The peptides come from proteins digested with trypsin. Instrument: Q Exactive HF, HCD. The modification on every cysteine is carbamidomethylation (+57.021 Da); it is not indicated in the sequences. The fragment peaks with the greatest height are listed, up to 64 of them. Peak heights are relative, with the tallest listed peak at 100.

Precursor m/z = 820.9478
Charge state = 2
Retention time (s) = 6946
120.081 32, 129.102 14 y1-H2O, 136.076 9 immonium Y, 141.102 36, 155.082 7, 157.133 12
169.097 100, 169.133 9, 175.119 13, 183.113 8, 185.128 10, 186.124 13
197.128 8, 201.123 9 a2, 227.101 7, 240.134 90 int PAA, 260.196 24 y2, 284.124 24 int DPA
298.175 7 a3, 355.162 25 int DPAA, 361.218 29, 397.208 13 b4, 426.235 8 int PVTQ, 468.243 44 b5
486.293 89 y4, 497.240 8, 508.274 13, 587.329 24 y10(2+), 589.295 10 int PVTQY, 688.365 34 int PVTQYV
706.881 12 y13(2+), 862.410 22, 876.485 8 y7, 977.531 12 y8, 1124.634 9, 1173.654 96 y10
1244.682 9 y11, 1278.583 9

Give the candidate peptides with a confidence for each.
LDPAAPVTQYVPELK [secure, 99%]

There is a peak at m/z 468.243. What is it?
The identity of the m/z 468.243 peak is b5: the first 5 residues (LDPAA), charge 1+.

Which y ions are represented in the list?
y2, y4, y7, y8, y10, y11 and y13.